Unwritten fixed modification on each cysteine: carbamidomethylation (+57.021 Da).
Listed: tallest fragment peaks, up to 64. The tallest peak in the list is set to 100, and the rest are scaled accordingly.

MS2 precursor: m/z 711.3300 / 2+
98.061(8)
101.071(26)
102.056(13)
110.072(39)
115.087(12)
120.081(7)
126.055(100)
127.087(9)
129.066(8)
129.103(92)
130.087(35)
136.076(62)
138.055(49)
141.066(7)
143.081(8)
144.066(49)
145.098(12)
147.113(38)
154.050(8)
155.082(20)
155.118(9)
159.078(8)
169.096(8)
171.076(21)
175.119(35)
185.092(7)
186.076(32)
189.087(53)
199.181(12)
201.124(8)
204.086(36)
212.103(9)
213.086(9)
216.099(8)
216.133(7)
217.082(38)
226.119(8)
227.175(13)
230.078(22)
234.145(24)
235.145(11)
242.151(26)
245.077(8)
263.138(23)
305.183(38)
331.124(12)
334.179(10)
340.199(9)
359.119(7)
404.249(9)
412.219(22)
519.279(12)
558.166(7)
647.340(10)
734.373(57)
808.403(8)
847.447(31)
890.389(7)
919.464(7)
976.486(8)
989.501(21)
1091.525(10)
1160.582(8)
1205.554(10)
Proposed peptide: SENDELSQDVASK
Assignment confidence: 90%
Modifications: none
Formula: C56H92N16O27
Calculated monoisotopic mass: 1420.6318 Da
Explained intensity: 40%
Bonds covered: 11 of 12
Source protein: Proteasome adapter and scaffold protein ECM29 (ECPAS, Q5VYK3)
Position in protein: 995-1007
Organism: Homo sapiens
Measured neutral mass: 1420.645 Da
Order not fixed by the main ion series: S1-E2
Identified fragments: 101.07 imm Q, 102.06 imm E, 129.10 y1-H2O+, 130.09 y1-NH3+, 147.11 y1+, 189.09 a2+, 216.13 y2-H2O+, 217.08 b2+, 234.15 y2+, 305.18 y3+, 331.12 b3+, 359.12 internal END, 404.25 y4+, 519.28 y5+, 558.17 b5-NH3+, 647.34 y6+, 734.37 y7+, 847.45 y8+, 976.49 y9+, 1091.53 y10+, 1205.55 y11+

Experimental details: The analysed material came from Homo sapiens. These are HCD spectra.